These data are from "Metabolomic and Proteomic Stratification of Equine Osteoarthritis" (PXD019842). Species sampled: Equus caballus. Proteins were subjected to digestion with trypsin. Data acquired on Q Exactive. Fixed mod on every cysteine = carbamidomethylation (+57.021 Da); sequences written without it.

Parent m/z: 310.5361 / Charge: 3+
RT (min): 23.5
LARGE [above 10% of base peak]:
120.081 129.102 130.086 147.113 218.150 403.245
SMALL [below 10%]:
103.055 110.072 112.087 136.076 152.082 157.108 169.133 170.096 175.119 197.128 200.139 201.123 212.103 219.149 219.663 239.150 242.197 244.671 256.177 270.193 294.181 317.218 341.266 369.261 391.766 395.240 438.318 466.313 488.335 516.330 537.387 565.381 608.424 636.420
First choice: FVRLPVAK (99%)
Elemental formula: C45H76N12O9
Explained intensity: 76%
Cleavages seen: 6 of 7
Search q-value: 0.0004
From protein: Complement C1r subcomponent (C1R, F6Z5L1)
Taxon: Equus caballus
Precursor neutral mass: 928.586 Da
Order taken from the database: V2-R3
Assigned peaks:
120.081  imm. F
129.102  y1-H2O
147.113  y1
130.086  y1-NH3
218.150  y2
403.245  b3
369.261  internal-VRL
256.177  internal-VR
169.133  internal-PV-CO
219.149  a2
112.087  imm. R-NH3
197.128  internal-PV
516.330  b4
317.218  y3
200.139  y2-H2O
391.766  y7(2+)
466.313  internal-VRLP
201.123  y2-NH3
270.193  internal-RL
488.335  a4
242.197  internal-RL-CO